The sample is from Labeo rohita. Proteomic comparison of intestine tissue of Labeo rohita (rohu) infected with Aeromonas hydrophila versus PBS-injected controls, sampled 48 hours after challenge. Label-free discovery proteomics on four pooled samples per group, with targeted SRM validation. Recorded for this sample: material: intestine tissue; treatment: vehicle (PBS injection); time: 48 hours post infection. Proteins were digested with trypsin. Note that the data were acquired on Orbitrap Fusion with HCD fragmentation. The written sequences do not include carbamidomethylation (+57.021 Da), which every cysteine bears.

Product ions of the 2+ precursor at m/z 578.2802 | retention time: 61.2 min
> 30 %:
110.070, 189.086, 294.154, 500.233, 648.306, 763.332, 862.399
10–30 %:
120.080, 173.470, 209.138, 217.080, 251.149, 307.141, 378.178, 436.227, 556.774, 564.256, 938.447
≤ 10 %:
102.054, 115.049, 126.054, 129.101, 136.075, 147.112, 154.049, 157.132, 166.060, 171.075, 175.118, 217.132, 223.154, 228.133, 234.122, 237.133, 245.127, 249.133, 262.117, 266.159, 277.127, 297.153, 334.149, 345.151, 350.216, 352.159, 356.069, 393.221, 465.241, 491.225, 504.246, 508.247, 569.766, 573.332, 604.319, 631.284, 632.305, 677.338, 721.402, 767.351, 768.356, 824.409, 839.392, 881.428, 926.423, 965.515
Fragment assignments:
648.306: y5
862.399: y7
294.154: b2
500.233: y8^2
110.070: immonium H
763.332: y6
436.227: y3
209.138: HV-CO internal
120.080: immonium F
237.133: HV internal
352.159: HVD internal
129.101: a1
234.122: NF-CO internal
508.247: b4
175.118: y1
569.766: precursor-NH3^2
491.225: b8^2
393.221: b3
266.159: a2
262.117: NF internal
631.284: y5-NH3
Best match: (carb)-LHVDPDNFR (leaning)